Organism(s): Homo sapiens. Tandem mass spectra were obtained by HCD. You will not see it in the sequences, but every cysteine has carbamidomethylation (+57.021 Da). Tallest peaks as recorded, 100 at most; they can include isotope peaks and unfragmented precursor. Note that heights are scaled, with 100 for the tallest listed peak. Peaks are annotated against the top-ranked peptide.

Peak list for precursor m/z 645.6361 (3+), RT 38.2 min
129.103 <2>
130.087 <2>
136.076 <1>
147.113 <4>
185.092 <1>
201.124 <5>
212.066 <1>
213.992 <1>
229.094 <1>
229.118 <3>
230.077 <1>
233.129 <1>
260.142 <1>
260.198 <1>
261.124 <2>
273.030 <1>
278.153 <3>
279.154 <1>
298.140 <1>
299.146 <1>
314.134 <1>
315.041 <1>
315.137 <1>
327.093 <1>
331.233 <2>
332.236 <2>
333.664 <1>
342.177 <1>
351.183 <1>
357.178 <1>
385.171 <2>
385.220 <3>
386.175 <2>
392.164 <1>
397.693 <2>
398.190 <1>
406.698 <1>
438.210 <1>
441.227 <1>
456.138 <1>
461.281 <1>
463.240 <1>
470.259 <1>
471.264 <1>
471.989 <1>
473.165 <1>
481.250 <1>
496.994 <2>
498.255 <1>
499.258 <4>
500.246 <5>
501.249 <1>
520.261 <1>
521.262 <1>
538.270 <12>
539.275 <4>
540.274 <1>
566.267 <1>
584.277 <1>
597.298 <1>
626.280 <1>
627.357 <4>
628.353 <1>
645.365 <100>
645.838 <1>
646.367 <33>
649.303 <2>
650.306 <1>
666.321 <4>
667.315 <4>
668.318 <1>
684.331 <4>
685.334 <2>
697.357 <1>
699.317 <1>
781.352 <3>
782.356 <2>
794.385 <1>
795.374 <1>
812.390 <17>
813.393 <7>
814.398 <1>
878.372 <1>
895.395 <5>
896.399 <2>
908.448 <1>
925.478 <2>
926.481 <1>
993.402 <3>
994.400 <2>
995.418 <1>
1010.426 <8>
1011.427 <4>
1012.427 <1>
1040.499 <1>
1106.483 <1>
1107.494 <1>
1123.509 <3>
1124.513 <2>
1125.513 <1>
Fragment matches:
y1 +K	147.11
y2 +M	278.15
y4 +PY	538.27
y5 +E	667.32
y6 +N	781.35
y7 +N	895.40
y8 +D	1010.43
y9 +I	1123.51
b2 +DL	229.12
b3 +R	385.22
b4 +D	500.25
b5 +P	597.30
b6 +S	684.33
b7 +Q	812.39
b7++	406.70
b8 +I	925.48
b8++	463.24
b9 +D	1040.50
b12++ +NNE	699.32
y1-H2O	129.10
y1-NH3	130.09
y2-H2O	260.14
y2-NH3	261.12
y4-H2O	520.26
y5-H2O	649.30
y7-NH3	878.37
y8-NH3	993.40
y9-NH3	1106.48
b6-H2O	666.32
b6-H2O++	333.66
b7-H2O	794.39
b7-H2O++	397.69
b8-NH3	908.45
a2	201.12
internal-PS	185.09
internal-NN	229.09
internal-DN	230.08
internal-QID	357.18
internal-PYM	392.16
internal-DNNE	473.17
imm Y	136.08
y2 M+1	279.15
b4 M+1	501.25
y4 M+1	539.28
y4 M+2	540.27
y5-H2O M+1	650.31
y5 M+1	668.32
b6 M+1	685.33
y6 M+1	782.36
b7 M+1	813.39
b7 M+2	814.40
y7 M+1	896.40
b8 M+1	926.48
y8-NH3 M+1	994.40
y8 M+1	1011.43
y8 M+2	1012.43
y9-NH3 M+1	1107.49
y9 M+1	1124.51
y9 M+2	1125.51
What it could be:
- DLRDPSQIDNNEPYMK (99%)
PTMs: none
Precursor error: +1.3 ppm
Bonds covered: 13 of 15
Protein: Eukaryotic translation initiation factor 3 subunit I (EIF3I, Q13347)
Species: Homo sapiens
Measured neutral mass: 1933.886 Da
Stretches of unproven order: D1-L2, P13-Y14